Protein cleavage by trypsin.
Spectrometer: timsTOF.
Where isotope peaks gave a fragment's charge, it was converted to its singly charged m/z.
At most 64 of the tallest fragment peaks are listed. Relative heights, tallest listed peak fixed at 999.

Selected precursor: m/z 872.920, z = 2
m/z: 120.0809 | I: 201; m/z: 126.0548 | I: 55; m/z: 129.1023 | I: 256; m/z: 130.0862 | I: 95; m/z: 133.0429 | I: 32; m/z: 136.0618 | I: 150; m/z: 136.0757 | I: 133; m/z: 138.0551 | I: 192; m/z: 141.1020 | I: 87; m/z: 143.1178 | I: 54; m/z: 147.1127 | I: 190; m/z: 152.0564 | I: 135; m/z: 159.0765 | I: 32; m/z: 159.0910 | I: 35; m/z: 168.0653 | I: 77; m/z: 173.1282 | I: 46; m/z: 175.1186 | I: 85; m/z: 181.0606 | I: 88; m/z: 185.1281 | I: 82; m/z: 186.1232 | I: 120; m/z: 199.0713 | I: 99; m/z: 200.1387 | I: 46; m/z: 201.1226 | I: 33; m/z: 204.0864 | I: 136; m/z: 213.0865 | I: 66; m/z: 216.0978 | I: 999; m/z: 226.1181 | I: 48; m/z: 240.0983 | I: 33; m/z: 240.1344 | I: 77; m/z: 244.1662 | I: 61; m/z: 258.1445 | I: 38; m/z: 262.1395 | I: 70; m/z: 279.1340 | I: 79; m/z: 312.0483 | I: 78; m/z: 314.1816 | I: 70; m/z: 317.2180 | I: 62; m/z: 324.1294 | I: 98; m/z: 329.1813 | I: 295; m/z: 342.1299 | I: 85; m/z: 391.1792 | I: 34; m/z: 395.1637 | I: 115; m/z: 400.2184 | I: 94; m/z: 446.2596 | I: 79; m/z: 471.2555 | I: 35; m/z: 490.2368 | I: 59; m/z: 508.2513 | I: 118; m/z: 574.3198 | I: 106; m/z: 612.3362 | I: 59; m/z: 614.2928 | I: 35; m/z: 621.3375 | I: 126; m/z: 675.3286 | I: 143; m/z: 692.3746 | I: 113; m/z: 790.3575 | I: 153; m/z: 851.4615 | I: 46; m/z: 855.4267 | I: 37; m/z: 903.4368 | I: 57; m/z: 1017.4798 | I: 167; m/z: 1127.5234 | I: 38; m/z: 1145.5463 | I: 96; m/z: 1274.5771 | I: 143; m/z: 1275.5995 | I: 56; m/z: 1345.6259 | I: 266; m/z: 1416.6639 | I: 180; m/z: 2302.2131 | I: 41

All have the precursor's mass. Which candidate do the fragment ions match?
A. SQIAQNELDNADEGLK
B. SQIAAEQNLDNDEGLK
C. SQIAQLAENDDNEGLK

SQIAAEQNLDNDEGLK (B). Matched b and y ions by option: 8 for A, 15 for B and 10 for C.

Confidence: near certain, 99%
Marked peaks:
147.11	y1+
317.22	y3+
446.26	y4+
675.33	y6+
790.36	y7+
903.44	y8+
1017.48	y9+
1145.55	y10+
1274.58	y11+
1345.63	y12+
1416.66	y13+
216.10	b2+
329.18	b3+
400.22	b4+
471.26	b5+
129.10	y1-H2O+
130.09	y1-NH3+
1127.52	y10-H2O+
199.07	b2-NH3+
185.13	int. IA